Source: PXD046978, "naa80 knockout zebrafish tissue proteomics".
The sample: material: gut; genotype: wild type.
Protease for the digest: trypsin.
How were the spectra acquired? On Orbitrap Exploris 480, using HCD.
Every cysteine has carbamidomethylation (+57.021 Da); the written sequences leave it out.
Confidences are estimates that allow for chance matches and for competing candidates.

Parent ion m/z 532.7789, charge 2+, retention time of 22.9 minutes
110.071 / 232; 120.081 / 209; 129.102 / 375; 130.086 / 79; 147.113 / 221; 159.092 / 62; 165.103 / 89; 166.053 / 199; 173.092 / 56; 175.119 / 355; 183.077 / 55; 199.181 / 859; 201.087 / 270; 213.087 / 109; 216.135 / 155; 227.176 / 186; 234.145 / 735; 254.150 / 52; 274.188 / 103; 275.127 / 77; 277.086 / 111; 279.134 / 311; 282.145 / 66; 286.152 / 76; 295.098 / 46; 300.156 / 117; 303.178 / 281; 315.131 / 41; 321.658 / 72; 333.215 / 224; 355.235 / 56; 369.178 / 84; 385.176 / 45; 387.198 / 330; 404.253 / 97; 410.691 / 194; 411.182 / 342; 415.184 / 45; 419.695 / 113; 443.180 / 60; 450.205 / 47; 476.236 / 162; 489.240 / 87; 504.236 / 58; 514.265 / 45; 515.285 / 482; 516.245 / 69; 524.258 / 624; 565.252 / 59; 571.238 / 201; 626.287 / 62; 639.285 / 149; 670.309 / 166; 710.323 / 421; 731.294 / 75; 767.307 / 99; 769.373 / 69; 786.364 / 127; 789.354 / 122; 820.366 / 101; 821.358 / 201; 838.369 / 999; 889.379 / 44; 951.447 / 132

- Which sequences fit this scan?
  LIQADHPDR
Confidence: 0.99

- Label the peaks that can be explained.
  175.12  y1 +R
387.20  y3 +PD
524.26  y4 +H
639.29  y5 +D
710.32  y6 +A
419.70  y7^2 +Q
476.24  y8^2 +I
227.18  b2 +LI
355.24  b3 +Q
820.37  y7-H2O
821.36  y7-NH3
410.69  y7-H2O^2
411.18  y7-NH3^2
199.18  a2
213.09  int(PD)
315.13  int(QAD)
110.07  immonium H

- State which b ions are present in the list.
  b2 and b3.

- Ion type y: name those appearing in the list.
  y1, y3, y4, y5, y6, y7 and y8.

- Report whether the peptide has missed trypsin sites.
  Zero missed sites.